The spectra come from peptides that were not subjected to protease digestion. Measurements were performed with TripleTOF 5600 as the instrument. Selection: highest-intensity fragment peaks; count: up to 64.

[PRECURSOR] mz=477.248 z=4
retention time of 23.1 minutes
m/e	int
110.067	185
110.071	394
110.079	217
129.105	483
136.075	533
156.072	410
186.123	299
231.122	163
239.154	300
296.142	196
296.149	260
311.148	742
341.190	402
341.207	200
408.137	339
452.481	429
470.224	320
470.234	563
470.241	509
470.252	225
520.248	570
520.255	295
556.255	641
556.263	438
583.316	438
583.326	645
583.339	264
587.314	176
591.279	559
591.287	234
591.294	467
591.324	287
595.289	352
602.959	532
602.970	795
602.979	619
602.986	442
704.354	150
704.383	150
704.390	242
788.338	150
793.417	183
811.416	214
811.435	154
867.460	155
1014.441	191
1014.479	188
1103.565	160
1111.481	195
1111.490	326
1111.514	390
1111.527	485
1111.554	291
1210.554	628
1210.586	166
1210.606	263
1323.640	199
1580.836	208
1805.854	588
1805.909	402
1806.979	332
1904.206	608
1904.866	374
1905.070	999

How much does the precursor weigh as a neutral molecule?
With 1.00728 as the proton mass, (m/z − 1.00728) × 4 = 1904.963 Da.

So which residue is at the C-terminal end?
Histidine, i.e. H.

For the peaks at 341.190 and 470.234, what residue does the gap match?
Gap of 129.044 observed, consistent with residue mass 129.043 for glutamate (E).

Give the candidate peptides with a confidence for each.
VPEGVHALYEDILEGKH (confidence 99%)

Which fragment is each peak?
Imm-H 110.071
Imm-Y 136.075
y1 156.072
y3 341.190
int. YED 408.137
y16⁴⁺ 452.481
y4 470.234
int. PEGVH 520.248
y5 583.316
int. PEGVHA 591.287
y16³⁺ 602.970
y12-NH3²⁺ 704.354
y7-H2O 793.417
y7 811.435
b16-NH3²⁺ 867.460
y9 1103.565
b11 1210.586
b12 1323.640
y14 1580.836